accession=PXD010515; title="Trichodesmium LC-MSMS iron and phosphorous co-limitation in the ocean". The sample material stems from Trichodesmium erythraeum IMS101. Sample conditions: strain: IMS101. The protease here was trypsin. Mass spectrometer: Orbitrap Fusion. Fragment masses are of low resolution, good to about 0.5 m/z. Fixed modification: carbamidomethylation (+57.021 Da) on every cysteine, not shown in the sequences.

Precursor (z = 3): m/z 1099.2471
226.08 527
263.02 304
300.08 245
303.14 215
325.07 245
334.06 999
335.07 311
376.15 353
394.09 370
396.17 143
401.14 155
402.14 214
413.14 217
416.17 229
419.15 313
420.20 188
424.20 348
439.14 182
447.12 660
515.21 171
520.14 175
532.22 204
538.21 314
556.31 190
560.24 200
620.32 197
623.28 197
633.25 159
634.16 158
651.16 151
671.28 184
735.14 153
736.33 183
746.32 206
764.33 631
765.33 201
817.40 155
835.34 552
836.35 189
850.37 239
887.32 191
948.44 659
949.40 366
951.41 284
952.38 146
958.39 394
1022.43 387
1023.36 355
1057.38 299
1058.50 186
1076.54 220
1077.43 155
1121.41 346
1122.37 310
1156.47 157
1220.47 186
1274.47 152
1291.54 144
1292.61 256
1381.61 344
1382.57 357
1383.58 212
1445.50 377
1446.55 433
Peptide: FDAILPPAQGSILAIGASQPQVVATDDGM(+15.99)IGVK (confidence 0.90)
Chemical formula: C146H239N37O47S
Calculated monoisotopic mass: 3294.7170 Da
Intensity explained: 32%
Taxon: Trichodesmium erythraeum
Neutral mass: 3294.719 Da
Fragment annotation:
b2: 263.02
y3: 303.14
b3: 334.06
b8^2: 413.14
y4: 416.17
b4: 447.12
a5: 532.22
b5: 560.24
y6: 620.32
b7-H2O: 736.33
y8: 850.37
y9: 951.41
y9+i: 952.38
y10: 1022.43
y11: 1121.41
y11+i: 1122.37
y12: 1220.47
y14: 1445.50